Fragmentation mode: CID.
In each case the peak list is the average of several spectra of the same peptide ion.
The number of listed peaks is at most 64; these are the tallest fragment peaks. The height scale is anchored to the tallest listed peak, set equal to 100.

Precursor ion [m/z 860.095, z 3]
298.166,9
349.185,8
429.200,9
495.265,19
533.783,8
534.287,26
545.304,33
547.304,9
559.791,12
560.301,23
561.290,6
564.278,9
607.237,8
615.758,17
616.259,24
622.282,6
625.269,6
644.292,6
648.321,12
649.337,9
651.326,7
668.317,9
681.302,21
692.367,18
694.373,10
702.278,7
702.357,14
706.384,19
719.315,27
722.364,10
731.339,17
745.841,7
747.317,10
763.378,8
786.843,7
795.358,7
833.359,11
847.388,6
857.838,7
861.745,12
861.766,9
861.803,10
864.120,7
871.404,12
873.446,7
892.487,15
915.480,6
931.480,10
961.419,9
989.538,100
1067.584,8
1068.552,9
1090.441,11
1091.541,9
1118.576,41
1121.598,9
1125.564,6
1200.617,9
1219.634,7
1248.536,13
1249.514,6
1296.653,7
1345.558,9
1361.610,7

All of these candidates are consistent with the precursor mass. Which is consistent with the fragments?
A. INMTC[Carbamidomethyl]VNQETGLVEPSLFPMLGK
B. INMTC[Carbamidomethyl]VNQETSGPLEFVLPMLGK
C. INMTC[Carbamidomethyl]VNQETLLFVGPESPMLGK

Answer: A
For the b and y ions, the match counts are 15 for A, 7 for B and 8 for C.

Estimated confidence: 0.99
Ions assigned: 495.265 y9²⁺, 545.304 y5, 559.791 y10²⁺, 692.367 y6, 694.373 y13²⁺, 702.278 b6-NH3, 719.315 b6, 833.359 b7, 873.446 y16²⁺, 892.487 y8, 961.419 b8, 989.538 y9, 1090.441 b9, 1118.576 y10, 1200.617 y11-NH3, 1248.536 b11, 1361.610 b12